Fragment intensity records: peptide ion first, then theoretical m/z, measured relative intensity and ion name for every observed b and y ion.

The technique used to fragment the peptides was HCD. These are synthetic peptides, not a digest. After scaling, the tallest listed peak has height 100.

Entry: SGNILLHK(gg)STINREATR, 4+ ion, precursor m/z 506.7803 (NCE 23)
m/z: 826.963; abundance: 3; label: y13++ | m/z: 770.421; abundance: 2; label: y12++ | m/z: 713.879; abundance: 4; label: y11++ | m/z: 646.361; abundance: 39; label: y16+++
m/z: 645.350; abundance: 5; label: y10++ | m/z: 627.354; abundance: 78; label: y15+++ | m/z: 589.339; abundance: 58; label: y14+++ | m/z: 551.645; abundance: 100; label: y13+++
m/z: 524.281; abundance: 8; label: y9++ | m/z: 513.950; abundance: 35; label: y12+++ | m/z: 489.280; abundance: 2; label: b8++ | m/z: 485.272; abundance: 8; label: b5+
m/z: 480.765; abundance: 6; label: y8++ | m/z: 476.246; abundance: 14; label: y4+ | m/z: 430.569; abundance: 1; label: y10+++ | m/z: 430.241; abundance: 2; label: y7++
m/z: 372.188; abundance: 8; label: b4+ | m/z: 259.104; abundance: 16; label: b3+ | m/z: 145.061; abundance: 16; label: b2+

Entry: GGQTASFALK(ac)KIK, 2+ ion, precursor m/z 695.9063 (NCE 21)
m/z: 1244.700; abundance: 50; label: b12+ | m/z: 1148.704; abundance: 34; label: y10+ | m/z: 1131.616; abundance: 22; label: b11+ | m/z: 1047.656; abundance: 43; label: y9+
m/z: 1003.521; abundance: 20; label: b10+ | m/z: 976.619; abundance: 100; label: y8+ | m/z: 889.587; abundance: 45; label: y7+ | m/z: 833.415; abundance: 8; label: b9+
m/z: 742.519; abundance: 35; label: y6+ | m/z: 720.331; abundance: 7; label: b8+ | m/z: 671.481; abundance: 21; label: y5+ | m/z: 667.396; abundance: 5; label: y12++
m/z: 649.294; abundance: 6; label: b7+ | m/z: 638.885; abundance: 23; label: y11++ | m/z: 622.854; abundance: 9; label: b12++ | m/z: 574.856; abundance: 45; label: y10++
m/z: 566.311; abundance: 16; label: b11++ | m/z: 558.397; abundance: 19; label: y4+ | m/z: 524.332; abundance: 6; label: y9++ | m/z: 502.226; abundance: 15; label: b6+
m/z: 415.194; abundance: 31; label: b5+ | m/z: 388.292; abundance: 27; label: y3+ | m/z: 344.156; abundance: 23; label: b4+ | m/z: 260.197; abundance: 21; label: y2+
m/z: 243.109; abundance: 23; label: b3+ | m/z: 147.113; abundance: 26; label: y1+ | m/z: 115.050; abundance: 3; label: b2+

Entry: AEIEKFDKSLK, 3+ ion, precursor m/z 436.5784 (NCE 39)
m/z: 994.557; abundance: 14; label: y8+ | m/z: 865.514; abundance: 22; label: y7+ | m/z: 737.419; abundance: 52; label: y6+ | m/z: 590.351; abundance: 30; label: y5+
m/z: 475.324; abundance: 32; label: y4+ | m/z: 433.261; abundance: 11; label: y7++ | m/z: 347.229; abundance: 41; label: y3+ | m/z: 260.197; abundance: 20; label: y2+
m/z: 201.087; abundance: 48; label: b2+ | m/z: 147.113; abundance: 100; label: y1+

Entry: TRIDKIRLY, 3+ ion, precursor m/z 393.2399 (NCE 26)
m/z: 807.472; abundance: 3; label: y6+ | m/z: 692.445; abundance: 10; label: y5+ | m/z: 614.362; abundance: 36; label: b5+ | m/z: 564.350; abundance: 100; label: y4+
m/z: 538.832; abundance: 4; label: y8++ | m/z: 498.819; abundance: 22; label: b8++ | m/z: 486.267; abundance: 83; label: b4+ | m/z: 460.782; abundance: 6; label: y7++
m/z: 451.266; abundance: 69; label: y3+ | m/z: 442.277; abundance: 26; label: b7++ | m/z: 404.240; abundance: 4; label: y6++ | m/z: 371.240; abundance: 11; label: b3+
m/z: 364.227; abundance: 11; label: b6++ | m/z: 346.726; abundance: 30; label: y5++ | m/z: 307.685; abundance: 4; label: b5++ | m/z: 295.165; abundance: 3; label: y2+
m/z: 282.679; abundance: 11; label: y4++ | m/z: 258.156; abundance: 17; label: b2+ | m/z: 243.637; abundance: 6; label: b4++ | m/z: 182.081; abundance: 18; label: y1+

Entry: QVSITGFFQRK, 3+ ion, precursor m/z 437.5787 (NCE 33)
m/z: 996.562; abundance: 2; label: y8+ | m/z: 883.478; abundance: 77; label: y7+ | m/z: 782.431; abundance: 62; label: y6+ | m/z: 725.409; abundance: 30; label: y5+
m/z: 591.835; abundance: 2; label: y10++ | m/z: 582.812; abundance: 2; label: b10++ | m/z: 578.341; abundance: 100; label: y4+ | m/z: 542.301; abundance: 20; label: y9++
m/z: 498.785; abundance: 8; label: y8++ | m/z: 442.243; abundance: 96; label: y7++ | m/z: 431.272; abundance: 46; label: y3+ | m/z: 391.719; abundance: 35; label: y6++
m/z: 363.208; abundance: 25; label: y5++ | m/z: 315.166; abundance: 2; label: b3+ | m/z: 303.214; abundance: 12; label: y2+ | m/z: 289.674; abundance: 19; label: y4++
m/z: 228.134; abundance: 5; label: b2+ | m/z: 216.140; abundance: 2; label: y3++ | m/z: 147.113; abundance: 5; label: y1+

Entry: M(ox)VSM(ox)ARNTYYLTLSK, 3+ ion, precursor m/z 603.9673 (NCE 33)
m/z: 1086.471; abundance: 5; label: b9+ | m/z: 923.407; abundance: 7; label: b8+ | m/z: 887.487; abundance: 11; label: y7+ | m/z: 831.930; abundance: 16; label: y14++
m/z: 782.395; abundance: 90; label: y13++ | m/z: 738.879; abundance: 13; label: y12++ | m/z: 724.424; abundance: 49; label: y6+ | m/z: 665.362; abundance: 16; label: y11++
m/z: 629.843; abundance: 6; label: y10++ | m/z: 625.271; abundance: 2; label: b10++ | m/z: 561.361; abundance: 17; label: y5+ | m/z: 543.739; abundance: 6; label: b9++
m/z: 462.207; abundance: 8; label: b8++ | m/z: 448.277; abundance: 43; label: y4+ | m/z: 411.683; abundance: 3; label: b7++ | m/z: 362.716; abundance: 1; label: y6++
m/z: 347.229; abundance: 36; label: y3+ | m/z: 334.143; abundance: 4; label: b3+ | m/z: 247.111; abundance: 25; label: b2+ | m/z: 234.145; abundance: 100; label: y2+
m/z: 147.113; abundance: 45; label: y1+

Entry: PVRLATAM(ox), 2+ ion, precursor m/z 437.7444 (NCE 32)
m/z: 777.429; abundance: 9; label: y7+ | m/z: 709.436; abundance: 39; label: b7+ | m/z: 678.360; abundance: 10; label: y6+ | m/z: 638.398; abundance: 38; label: b6+
m/z: 537.351; abundance: 22; label: b5+ | m/z: 522.259; abundance: 1; label: y5+ | m/z: 466.314; abundance: 7; label: b4+ | m/z: 355.221; abundance: 3; label: b7++
m/z: 353.230; abundance: 15; label: b3+ | m/z: 338.138; abundance: 2; label: y3+ | m/z: 319.703; abundance: 6; label: b6++ | m/z: 269.179; abundance: 3; label: b5++
m/z: 237.090; abundance: 25; label: y2+ | m/z: 197.128; abundance: 4; label: b2+ | m/z: 166.053; abundance: 100; label: y1+

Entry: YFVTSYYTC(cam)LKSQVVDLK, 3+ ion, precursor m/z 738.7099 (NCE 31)
m/z: 1453.772; abundance: 7; label: y12+ | m/z: 1290.709; abundance: 14; label: y11+ | m/z: 1189.661; abundance: 9; label: y10+ | m/z: 1029.630; abundance: 8; label: y9+
m/z: 1026.030; abundance: 7; label: y17++ | m/z: 952.495; abundance: 50; label: y16++ | m/z: 916.546; abundance: 16; label: y8+ | m/z: 902.961; abundance: 56; label: y15++
m/z: 852.437; abundance: 29; label: y14++ | m/z: 808.921; abundance: 17; label: y13++ | m/z: 788.451; abundance: 20; label: y7+ | m/z: 727.390; abundance: 16; label: y12++
m/z: 701.419; abundance: 3; label: y6+ | m/z: 645.858; abundance: 13; label: y11++ | m/z: 595.334; abundance: 3; label: y10++ | m/z: 573.361; abundance: 5; label: y5+
m/z: 511.255; abundance: 5; label: b4+ | m/z: 474.292; abundance: 11; label: y4+ | m/z: 410.207; abundance: 8; label: b3+ | m/z: 375.224; abundance: 22; label: y3+
m/z: 311.139; abundance: 100; label: b2+ | m/z: 260.197; abundance: 52; label: y2+ | m/z: 147.113; abundance: 21; label: y1+

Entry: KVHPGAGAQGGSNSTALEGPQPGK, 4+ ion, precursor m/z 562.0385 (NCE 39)
m/z: 1161.576; abundance: 2; label: b13+ | m/z: 1047.533; abundance: 2; label: b12+ | m/z: 997.531; abundance: 1; label: y10+ | m/z: 960.501; abundance: 2; label: b11+
m/z: 903.480; abundance: 2; label: b10+ | m/z: 896.484; abundance: 7; label: y9+ | m/z: 846.458; abundance: 5; label: b9+ | m/z: 825.446; abundance: 11; label: y8+
m/z: 767.392; abundance: 2; label: b17++ | m/z: 718.399; abundance: 8; label: b8+ | m/z: 712.362; abundance: 24; label: y7+ | m/z: 710.850; abundance: 11; label: b16++
m/z: 675.331; abundance: 5; label: b15++ | m/z: 647.362; abundance: 3; label: b7+ | m/z: 624.808; abundance: 6; label: b14++ | m/z: 590.341; abundance: 2; label: b6+
m/z: 583.320; abundance: 38; label: y6+ | m/z: 581.292; abundance: 11; label: b13++ | m/z: 526.298; abundance: 11; label: y5+ | m/z: 524.270; abundance: 6; label: b12++
m/z: 480.754; abundance: 7; label: b11++ | m/z: 452.243; abundance: 4; label: b10++ | m/z: 429.246; abundance: 1; label: y4+ | m/z: 423.733; abundance: 6; label: b9++
m/z: 413.227; abundance: 2; label: y8++ | m/z: 365.230; abundance: 21; label: b3+ | m/z: 359.703; abundance: 6; label: b8++ | m/z: 324.185; abundance: 2; label: b7++
m/z: 301.831; abundance: 1; label: b10+++ | m/z: 301.187; abundance: 100; label: y3+ | m/z: 295.674; abundance: 1; label: b6++ | m/z: 292.164; abundance: 1; label: y6++
m/z: 282.824; abundance: 1; label: b9+++ | m/z: 263.653; abundance: 3; label: y5++ | m/z: 228.171; abundance: 2; label: b2+ | m/z: 204.134; abundance: 16; label: y2+
m/z: 147.113; abundance: 8; label: y1+